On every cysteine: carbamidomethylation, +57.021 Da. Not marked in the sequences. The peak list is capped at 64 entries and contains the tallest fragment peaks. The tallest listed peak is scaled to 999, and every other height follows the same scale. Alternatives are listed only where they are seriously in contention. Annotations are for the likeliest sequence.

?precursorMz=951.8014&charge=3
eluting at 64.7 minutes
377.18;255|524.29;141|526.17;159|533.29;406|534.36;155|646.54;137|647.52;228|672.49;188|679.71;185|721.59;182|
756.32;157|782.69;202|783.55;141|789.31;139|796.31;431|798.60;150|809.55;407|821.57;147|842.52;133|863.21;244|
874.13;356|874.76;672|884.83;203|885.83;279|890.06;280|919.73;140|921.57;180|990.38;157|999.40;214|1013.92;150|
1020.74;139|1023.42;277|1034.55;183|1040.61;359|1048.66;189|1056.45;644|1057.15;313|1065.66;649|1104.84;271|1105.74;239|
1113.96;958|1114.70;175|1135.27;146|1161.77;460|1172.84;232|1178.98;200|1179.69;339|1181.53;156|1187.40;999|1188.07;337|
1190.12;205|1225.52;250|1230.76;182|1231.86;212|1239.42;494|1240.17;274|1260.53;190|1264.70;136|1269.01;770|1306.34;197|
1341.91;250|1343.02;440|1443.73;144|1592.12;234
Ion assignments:
* 377.18 = y3+ +TEK
* 533.29 = y5+ +GV
* 646.54 = y6+ +I
* 809.55 = y7+ +Y
* 1065.66 = y9+ +QQ
* 796.31 = y14++
* 874.13 = y15++ +R
* 999.40 = y17++ +SY
* 1056.45 = y18++ +N
* 1113.96 = y19++ +D
* 1187.40 = y20++ +F
* 1269.01 = y21++ +Y
* 1023.42 = b17++
* 1239.42 = b21++
* 1048.66 = y9-NH3+
* 721.59 = b12-H2O++
* 821.57 = b14-H2O++
* 1104.84 = b18++ or y19-H2O++
* 534.36 = y5+ M+1
Best candidate: GLFYFDNSYRPVSLEQQYIGVTEK
How sure: fairly high, 90%
Mods: none
Chemical formula: C132H193N31O40
Precursor mass error: -6.9 ppm
Matched intensity: 44%
Bonds covered: 12 of 23
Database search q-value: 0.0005
Source protein: U5 small nuclear ribonucleoprotein 200 kDa helicase (Brr2, Q9VUV9)
Organism: Drosophila melanogaster
Order not fixed by the main ion series: G1-F3, S8-Y9, P11-E15, G20-V21, T22-K24

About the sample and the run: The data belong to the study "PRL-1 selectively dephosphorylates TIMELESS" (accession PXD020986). organism=Drosophila melanogaster. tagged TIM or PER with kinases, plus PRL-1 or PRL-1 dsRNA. The sample: strain: S2; material: cells, immunoprecipitated gel band. Digestion enzyme: trypsin. Peptides were fragmented with CID and the spectra were recorded on LTQ Orbitrap Elite. The fragment scans are low resolution (about ±0.5 m/z).